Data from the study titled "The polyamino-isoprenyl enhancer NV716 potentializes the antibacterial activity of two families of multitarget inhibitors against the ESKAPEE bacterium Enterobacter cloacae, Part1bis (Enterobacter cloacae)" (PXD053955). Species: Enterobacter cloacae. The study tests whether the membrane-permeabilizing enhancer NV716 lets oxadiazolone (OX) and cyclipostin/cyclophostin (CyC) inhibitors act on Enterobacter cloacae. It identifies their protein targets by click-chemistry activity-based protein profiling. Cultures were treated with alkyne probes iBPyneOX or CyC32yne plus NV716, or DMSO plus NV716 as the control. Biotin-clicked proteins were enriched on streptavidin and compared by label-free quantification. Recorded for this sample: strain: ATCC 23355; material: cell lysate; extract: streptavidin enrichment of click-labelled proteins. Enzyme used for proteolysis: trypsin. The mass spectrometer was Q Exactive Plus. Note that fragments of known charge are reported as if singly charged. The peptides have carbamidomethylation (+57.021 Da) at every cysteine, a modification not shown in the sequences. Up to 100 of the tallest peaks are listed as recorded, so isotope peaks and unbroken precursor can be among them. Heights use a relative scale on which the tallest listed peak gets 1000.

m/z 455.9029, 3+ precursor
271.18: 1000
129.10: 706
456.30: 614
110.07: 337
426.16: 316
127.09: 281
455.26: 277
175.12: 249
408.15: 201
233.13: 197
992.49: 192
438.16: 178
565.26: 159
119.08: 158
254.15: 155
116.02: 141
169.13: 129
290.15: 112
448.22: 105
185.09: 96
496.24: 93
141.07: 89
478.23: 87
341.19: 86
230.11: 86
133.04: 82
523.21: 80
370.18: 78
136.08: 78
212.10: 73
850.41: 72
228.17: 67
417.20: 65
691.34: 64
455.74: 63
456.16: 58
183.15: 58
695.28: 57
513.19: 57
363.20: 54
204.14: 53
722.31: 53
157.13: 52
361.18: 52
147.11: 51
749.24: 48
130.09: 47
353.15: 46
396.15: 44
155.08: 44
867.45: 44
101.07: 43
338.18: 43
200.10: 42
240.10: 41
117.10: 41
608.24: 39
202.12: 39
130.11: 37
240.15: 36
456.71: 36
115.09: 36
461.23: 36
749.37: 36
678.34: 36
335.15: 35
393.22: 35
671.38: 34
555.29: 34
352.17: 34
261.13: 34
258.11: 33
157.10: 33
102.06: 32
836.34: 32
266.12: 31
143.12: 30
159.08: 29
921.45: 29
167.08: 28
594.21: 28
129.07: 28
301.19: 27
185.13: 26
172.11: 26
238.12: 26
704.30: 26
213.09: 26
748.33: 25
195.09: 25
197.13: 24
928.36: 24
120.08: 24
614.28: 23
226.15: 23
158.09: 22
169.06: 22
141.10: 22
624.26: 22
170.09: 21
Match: M(ox)IIATAGHVDHGK
P(correct): 90%
Elemental formula: C58H96N18O18S
Calculated monoisotopic mass: 1364.6871 Da
Mass error: -0.1 ppm
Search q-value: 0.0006
Neutral mass: 1364.687 Da
Order not shown by the fragments: M1-I2, T5-A6, G7-H8, V9-D10
Peak assignments:
147.11	y1
204.14	y2
341.19	y3
555.29	y5
749.37	y7
921.45	y9
461.23	y9++
992.49	y10
261.13	b2
129.10	y1-H2O
130.09	y1-NH3
197.13	b2-CH4SO
233.13	a2
110.07	imm(H)
130.11	y1-H2O iso1